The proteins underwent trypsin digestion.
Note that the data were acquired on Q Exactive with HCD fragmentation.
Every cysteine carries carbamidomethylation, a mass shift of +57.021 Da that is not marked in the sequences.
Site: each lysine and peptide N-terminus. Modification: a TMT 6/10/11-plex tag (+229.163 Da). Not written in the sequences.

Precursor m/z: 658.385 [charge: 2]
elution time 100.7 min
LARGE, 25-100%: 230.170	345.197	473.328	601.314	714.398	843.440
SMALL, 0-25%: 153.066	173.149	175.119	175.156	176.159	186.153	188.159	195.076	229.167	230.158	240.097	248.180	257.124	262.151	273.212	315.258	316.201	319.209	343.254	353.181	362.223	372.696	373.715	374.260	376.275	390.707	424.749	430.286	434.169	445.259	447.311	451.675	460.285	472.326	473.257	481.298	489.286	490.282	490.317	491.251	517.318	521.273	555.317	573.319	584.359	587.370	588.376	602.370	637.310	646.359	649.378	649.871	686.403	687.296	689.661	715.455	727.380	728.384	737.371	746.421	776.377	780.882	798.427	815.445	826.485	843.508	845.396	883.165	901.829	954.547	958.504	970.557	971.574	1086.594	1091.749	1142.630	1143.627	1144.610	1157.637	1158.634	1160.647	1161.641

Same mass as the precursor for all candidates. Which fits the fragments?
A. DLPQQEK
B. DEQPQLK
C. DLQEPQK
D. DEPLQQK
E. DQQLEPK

E
Counting the matched b and y ions gives 3 for A, 3 for B, 3 for C, 3 for D and 11 for E.

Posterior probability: 0.99
Peak annotations:
473.328,y2
843.440,b5
230.170,cleaved tag
601.314,b3
345.197,b1
714.398,b4
473.257,b2
376.275,y1
573.319,a3
815.445,a5
686.403,a4
971.574,y6
602.370,y3
584.359,y3-H2O
445.259,a2
715.455,y4
954.547,y6-NH3
649.378,precursor-H2O^2
649.871,precursor-NH3^2
843.508,y5
826.485,y5-NH3
257.124,internal-QQ